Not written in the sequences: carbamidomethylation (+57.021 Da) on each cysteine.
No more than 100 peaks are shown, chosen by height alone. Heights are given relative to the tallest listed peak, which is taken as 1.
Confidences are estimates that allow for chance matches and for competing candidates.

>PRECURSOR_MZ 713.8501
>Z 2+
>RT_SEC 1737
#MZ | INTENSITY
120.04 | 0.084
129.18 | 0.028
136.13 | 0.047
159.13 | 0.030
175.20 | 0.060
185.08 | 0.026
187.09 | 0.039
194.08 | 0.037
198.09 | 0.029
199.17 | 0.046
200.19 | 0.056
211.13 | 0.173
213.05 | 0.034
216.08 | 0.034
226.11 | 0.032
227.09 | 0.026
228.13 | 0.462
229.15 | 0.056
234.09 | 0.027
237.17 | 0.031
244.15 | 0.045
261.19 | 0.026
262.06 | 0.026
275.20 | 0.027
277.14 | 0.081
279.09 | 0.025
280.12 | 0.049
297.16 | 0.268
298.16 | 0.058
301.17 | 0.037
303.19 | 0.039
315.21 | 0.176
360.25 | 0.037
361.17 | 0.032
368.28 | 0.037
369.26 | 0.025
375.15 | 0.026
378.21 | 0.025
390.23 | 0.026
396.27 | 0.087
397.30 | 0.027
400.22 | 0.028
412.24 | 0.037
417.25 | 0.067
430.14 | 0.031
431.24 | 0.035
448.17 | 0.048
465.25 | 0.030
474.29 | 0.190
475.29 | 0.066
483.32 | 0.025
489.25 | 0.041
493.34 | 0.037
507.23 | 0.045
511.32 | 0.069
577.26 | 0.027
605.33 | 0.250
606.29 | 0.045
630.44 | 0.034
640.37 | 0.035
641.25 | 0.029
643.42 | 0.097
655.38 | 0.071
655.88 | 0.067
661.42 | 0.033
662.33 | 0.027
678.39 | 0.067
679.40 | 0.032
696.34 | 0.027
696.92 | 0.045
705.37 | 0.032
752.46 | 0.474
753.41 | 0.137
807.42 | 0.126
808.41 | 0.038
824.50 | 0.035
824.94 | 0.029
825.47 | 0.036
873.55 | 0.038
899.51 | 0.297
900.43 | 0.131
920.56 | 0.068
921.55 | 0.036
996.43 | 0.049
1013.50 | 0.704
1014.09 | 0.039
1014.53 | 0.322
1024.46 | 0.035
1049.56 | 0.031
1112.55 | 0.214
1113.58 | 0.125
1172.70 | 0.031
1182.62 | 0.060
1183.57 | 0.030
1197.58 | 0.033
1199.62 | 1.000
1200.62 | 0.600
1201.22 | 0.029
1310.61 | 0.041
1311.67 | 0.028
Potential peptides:
1. VQSVNFFMGNQR: near certain
Formula: C62H95N19O18S
Calculated monoisotopic mass: 1425.6823 Da
Precursor mass error: +2.3 ppm
Intensity explained: 67%
Bonds covered: 10 of 11
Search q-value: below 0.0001
Taxon: Nitrosopumilus maritimus
Order taken from the database: V1-Q2
Identified fragments:
- y1, 175.20
- y2, 303.19
- y3, 417.25
- y4, 474.29
- y5, 605.33
- y6, 752.46
- y7, 899.51
- y8, 1013.50
- y9, 1112.55
- y10, 1199.62
- b2, 228.13
- b3, 315.21
- y3-NH3, 400.22
- y8-NH3, 996.43
- y10-NH3, 1182.62
- y11-NH3, 1310.61
- b2-NH3, 211.13
- b3-H2O, 297.16
- b4-H2O, 396.27
- b5-NH3, 511.32
- a2, 200.19
- imm(F), 120.04
- y4 M+1, 475.29
- y5 M+1, 606.29
- y6 M+1, 753.41
- y7 M+1, 900.43
- y9 M+1, 1113.58
- y10-NH3 M+1, 1183.57
- y10 M+1, 1200.62
- y11-NH3 M+1, 1311.67

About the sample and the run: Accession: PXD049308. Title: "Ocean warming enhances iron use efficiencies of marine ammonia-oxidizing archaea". Biological source: Nitrosopumilus maritimus SCM1. Recorded for this sample: strain: SCM1; material: whole cells; medium: trace metal clean medium with 1 mM ammonia. Digestion of the proteins employed trypsin. The spectra were recorded on Orbitrap Fusion. Fragment tolerance: 0.5 m/z.